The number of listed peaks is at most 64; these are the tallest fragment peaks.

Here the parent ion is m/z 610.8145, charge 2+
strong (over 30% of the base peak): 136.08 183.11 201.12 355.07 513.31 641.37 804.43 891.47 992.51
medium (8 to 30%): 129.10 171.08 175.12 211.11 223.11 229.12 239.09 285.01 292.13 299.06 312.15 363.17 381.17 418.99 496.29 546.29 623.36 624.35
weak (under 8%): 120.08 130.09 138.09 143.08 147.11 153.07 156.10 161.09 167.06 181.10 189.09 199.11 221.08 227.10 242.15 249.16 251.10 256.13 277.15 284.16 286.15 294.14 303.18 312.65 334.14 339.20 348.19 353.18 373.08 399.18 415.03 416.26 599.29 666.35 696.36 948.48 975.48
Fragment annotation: 175.12 [y1 +R]; 303.18 [y2 +Q]; 416.26 [y3 +L]; 513.31 [y4 +P]; 641.37 [y5 +Q]; 804.43 [y6 +Y]; 891.47 [y7 +S]; 992.51 [y8 +T]; 546.29 [y9 2+ +V]; 229.12 [b2 +EV]; 286.15 [y2-NH3]; 496.29 [y4-NH3]; 624.35 [y5-NH3]; 975.48 [y8-NH3]; 211.11 [b2-H2O]; 312.15 [b3-H2O]; 399.18 [b4-H2O]; 201.12 [a2]; 161.09 [int. TS-CO]; 171.08 [int. TS-H2O]; 189.09 [int. TS]; 223.11 [int. SY-CO]; 242.15 [int. LQ]; 251.10 [int. SY]; 292.13 [int. YQ]; 339.20 [int. QPL]; 136.08 [imm. Y]
Best hit: EVTSYQPLQR
ID confidence: 99%
Close rivals: none
Modifications: none
Elemental formula: C53H85N15O18
Calculated mass: 1219.6197 Da
Bonds covered: 9 of 9
Residues whose order the peaks leave open: none

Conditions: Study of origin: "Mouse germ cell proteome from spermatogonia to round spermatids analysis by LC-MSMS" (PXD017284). Sample from Mus musculus. Sample details: material: male germ cells; fraction: fraction 2. The proteins were cleaved with trypsin. Recorded with HCD fragmentation (instrument: Q Exactive HF).